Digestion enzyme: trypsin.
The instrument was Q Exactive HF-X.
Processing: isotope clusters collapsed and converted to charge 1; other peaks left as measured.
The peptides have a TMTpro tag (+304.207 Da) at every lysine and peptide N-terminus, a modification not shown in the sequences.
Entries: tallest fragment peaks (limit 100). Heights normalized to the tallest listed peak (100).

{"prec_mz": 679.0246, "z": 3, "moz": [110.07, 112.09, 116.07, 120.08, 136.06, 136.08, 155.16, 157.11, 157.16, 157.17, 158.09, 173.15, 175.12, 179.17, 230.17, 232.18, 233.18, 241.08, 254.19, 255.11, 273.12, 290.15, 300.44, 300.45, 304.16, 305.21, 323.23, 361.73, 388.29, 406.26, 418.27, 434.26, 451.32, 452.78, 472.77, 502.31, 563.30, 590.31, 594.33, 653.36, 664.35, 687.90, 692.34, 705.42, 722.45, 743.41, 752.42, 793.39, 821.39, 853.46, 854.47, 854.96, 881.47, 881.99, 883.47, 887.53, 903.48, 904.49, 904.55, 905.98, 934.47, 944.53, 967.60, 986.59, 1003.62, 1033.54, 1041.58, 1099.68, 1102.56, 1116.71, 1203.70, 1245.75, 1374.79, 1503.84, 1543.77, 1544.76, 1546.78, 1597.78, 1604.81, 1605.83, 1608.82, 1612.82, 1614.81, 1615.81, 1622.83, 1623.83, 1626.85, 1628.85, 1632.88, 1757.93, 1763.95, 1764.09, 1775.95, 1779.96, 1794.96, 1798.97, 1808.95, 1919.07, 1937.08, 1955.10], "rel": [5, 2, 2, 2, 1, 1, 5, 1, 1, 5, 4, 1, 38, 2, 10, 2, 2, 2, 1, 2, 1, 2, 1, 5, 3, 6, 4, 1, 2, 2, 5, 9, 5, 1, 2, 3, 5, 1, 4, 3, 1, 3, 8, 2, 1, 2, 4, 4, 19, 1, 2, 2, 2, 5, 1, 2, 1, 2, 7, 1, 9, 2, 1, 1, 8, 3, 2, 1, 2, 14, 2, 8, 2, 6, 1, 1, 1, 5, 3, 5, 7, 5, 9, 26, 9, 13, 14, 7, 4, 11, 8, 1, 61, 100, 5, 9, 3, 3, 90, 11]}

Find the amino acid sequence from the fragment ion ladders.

Precursor record: m/z 679.0246 | charge 3+ | neutral mass 2034.052 Da.

The y series goes from the C-terminus, and its starting value is water plus a proton (19.018):
y1 175.12: +156.10 = R
y2 290.15: +115.03 = D
y3 722.45: +432.30 = K(+304.21)
Last y -> MH+ (whole peptide): 1312.61 = a stretch of undetermined residues

The b-ion series, read from the N-terminus, with a start of 1.007 (one proton):
b1 434.26: +433.25 = E with the terminal +304.21
b2 563.30: +129.04 = E
b3 692.34: +129.04 = E
b4 821.39: +129.05 = E
b5 934.47: +113.08 = L/I
b6 1033.54: +99.07 = V

From b 1033.54, y 722.45 and the neutral mass: 280.08 = a stretch of undetermined residues

Reading, N- to C-terminus: EEEELV{280.08}KDR (unresolved stretches are given as masses). L = Leu or Ile.

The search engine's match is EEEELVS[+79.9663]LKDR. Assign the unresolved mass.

280.08 Da is S[+79.9663]L, whose residues add up to 280.082.
Its calculated mass is 2034.053 Da, and the precursor gives 2034.052.

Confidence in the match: 0.99
Peak identities: 175.12 is y1+ | 821.39 is b4+ | 1116.71 is y7-H3PO4+ | 434.26 is b1+ | 934.47 is b5+ | 1003.62 is y6-H3PO4+ | 1245.75 is y8-H3PO4+ | 692.34 is b3+ | 904.55 is y5-H3PO4+ | 1503.84 is y10-H3PO4+ | 305.21 is intact tag | 881.99 is b10-H3PO4++ | 563.30 is b2+ | 418.27 is y4++ | 793.39 is a4+ | 752.42 is y10-H3PO4++ | 158.09 is y1-NH3+ | 502.31 is y6-H3PO4++ | 1033.54 is b6+ | 687.90 is y9-H3PO4++ | 112.09 is imm. R-NH3 | 1374.79 is y9-H3PO4+ | 1102.56 is b7-H3PO4+ | 290.15 is y2+ | 705.42 is y3-NH3+ | 406.26 is a1+ | 452.78 is y5-H3PO4++ | 361.73 is y3++ | 273.12 is y2-NH3+ | 664.35 is a3+ | 157.11 is y1-H2O+ | 722.45 is y3+